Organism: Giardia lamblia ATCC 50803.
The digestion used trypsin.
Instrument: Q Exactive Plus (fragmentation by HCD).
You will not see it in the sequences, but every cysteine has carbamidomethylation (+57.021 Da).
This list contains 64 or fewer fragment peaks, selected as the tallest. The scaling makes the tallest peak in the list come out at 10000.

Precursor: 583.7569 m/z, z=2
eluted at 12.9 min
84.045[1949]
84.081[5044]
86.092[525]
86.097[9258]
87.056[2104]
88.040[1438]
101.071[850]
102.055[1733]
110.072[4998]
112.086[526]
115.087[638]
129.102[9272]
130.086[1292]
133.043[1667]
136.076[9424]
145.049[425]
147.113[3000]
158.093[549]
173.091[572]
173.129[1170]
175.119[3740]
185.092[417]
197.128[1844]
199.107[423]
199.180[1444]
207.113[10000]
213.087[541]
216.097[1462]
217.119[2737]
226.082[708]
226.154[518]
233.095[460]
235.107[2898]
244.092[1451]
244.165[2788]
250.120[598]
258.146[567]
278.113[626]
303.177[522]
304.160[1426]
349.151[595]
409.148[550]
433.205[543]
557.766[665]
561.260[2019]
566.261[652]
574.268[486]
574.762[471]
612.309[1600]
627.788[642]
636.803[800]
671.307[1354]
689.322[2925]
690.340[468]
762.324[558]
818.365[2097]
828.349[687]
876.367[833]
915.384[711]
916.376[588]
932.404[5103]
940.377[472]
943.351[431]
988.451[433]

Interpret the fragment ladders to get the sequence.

The precursor ion (m/z 583.7569, charge 2+) has a neutral mass of 1165.499 Da.

y fragments, read from the C-terminus, starting with one water and one proton (19.018):
y1 175.119: +156.101 = R
y2 304.160: +129.041 = E
y3 433.205: +129.045 = E
y4 561.260: +128.055 = Q
y5 689.322: +128.062 = Q
y6 818.365: +129.043 = E
y7 932.404: +114.039 = N
Beyond the last y ion, up to the whole peptide (MH+): 234.10 = a mass that would fit A + Y, or F + S, or H + P

Starting from a proton (1.007), the b series reads from the N-terminus:
b2 235.107: +234.100 = a mass that would fit A + Y, or F + S, or H + P
b3 349.151: +114.044 = N

Together the steps give {234.100}NEQQEER, with each open stretch written as its mass.

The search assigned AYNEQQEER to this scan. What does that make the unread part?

234.100: AY, 234.100 by calculation
Whole peptide: calculated 1165.500 Da, measured 1165.499.

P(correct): 99%
Fragment annotation:
175.12	y1
304.16	y2
433.21	y3
561.26	y4
689.32	y5
818.37	y6
932.40	y7
235.11	b2
349.15	b3
158.09	y1-NH3
671.31	y5-H2O
915.38	y7-NH3
207.11	a2
84.05	imm. E-H2O
87.06	imm. N
101.07	imm. Q
102.06	imm. E
112.09	imm. R-NH3
136.08	imm. Y